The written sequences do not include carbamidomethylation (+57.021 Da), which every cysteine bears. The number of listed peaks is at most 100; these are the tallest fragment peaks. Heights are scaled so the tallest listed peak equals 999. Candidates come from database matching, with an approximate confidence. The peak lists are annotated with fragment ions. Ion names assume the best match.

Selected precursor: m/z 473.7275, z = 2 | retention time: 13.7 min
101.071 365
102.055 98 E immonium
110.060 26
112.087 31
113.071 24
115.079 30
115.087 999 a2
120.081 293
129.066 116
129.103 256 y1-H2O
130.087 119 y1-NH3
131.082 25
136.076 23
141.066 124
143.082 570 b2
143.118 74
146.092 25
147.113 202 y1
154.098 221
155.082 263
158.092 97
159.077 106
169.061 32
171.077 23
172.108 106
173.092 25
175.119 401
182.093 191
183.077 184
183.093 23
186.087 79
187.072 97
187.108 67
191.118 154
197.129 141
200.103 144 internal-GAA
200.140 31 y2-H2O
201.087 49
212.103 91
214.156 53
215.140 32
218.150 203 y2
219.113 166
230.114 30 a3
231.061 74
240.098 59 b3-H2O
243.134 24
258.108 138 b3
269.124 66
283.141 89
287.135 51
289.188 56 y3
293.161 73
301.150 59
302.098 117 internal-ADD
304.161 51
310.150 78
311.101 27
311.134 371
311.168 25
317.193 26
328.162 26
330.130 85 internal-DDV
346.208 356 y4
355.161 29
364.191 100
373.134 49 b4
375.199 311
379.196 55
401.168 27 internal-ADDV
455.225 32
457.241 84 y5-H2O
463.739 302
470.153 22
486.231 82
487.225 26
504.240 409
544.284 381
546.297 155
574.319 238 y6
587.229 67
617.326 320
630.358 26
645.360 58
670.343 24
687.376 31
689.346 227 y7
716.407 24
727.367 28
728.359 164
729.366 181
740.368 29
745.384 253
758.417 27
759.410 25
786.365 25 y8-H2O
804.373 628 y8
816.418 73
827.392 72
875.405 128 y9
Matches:
1) AADDVEGAAK, firm
Modified residues: none
Intensity explained: 38%
Observed mass: 945.440 Da
Termini: one end was not made by the enzyme
Order not shown by the fragments: V5-E6

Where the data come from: The biological source of the sample is Chlorella vulgaris. Sample conditions: material: whole cells; treatment: spark discharge; extract: pellet; time: directly processed. Digestion protease: trypsin. Acquisition details: instrument Q Exactive, fragmentation HCD.